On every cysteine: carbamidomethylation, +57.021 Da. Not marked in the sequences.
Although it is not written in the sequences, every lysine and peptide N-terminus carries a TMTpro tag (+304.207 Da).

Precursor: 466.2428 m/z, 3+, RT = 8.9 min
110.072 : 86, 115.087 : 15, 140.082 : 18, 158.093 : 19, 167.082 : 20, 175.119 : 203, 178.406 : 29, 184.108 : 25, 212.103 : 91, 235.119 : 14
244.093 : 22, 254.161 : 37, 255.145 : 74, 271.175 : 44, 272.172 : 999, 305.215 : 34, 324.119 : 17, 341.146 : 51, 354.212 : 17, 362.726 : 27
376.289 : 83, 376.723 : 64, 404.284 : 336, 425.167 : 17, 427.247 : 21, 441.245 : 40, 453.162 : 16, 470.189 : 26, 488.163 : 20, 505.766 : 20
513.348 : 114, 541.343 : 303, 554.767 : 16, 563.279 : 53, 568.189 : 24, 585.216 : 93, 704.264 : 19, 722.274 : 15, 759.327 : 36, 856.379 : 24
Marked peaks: y1 (175.119), y2 (272.172), y6 (759.327), y7 (856.379), b1 (404.284), b2 (541.343), b2²⁺ (271.175), b4²⁺ (376.723), b5²⁺ (441.245), b6²⁺ (505.766), b7²⁺ (563.279), y1-NH3 (158.093), y2-H2O (254.161), y2-NH3 (255.145), b7-NH3²⁺ (554.767), a1 (376.289), a2 (513.348), int. PN-CO (184.108), int. PN (212.103), int. HP (235.119), int. NE (244.093), int. PNE (341.146), int. PNEE (470.189), int. NEED (488.163), int. PNEED (585.216), imm(H) (110.072), cleaved tag (305.215)
Call: VHPNEEDPR
ID confidence: confident
Modified residues: only the fixed ones
Molecular formula: C53[13C]7H94N16[15N]2O20
Precursor error: -0.1 ppm
Matched intensity: 92%
Cleavages seen: 8 of 8
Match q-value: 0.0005
Protein match: E3 ubiquitin-protein ligase UBR2 (UBR2, Q8IWV8)
Protein's organism: Homo sapiens
Residues whose order the peaks leave open: none

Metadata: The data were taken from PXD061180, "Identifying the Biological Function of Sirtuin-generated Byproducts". This sample is of Homo sapiens origin. Sample details: strain: HCT116; material: cell lysate; extract: soluble fraction after 48-58 °C heat gradient; multiplexed treatments: water control, O-acetyl-ADP-ribose, ADP-ribose, nicotinamide, NAD, AMP (1 mM each). Enzyme used for proteolysis: trypsin. The instrument was Orbitrap Fusion Lumos, and the fragmentation method was HCD.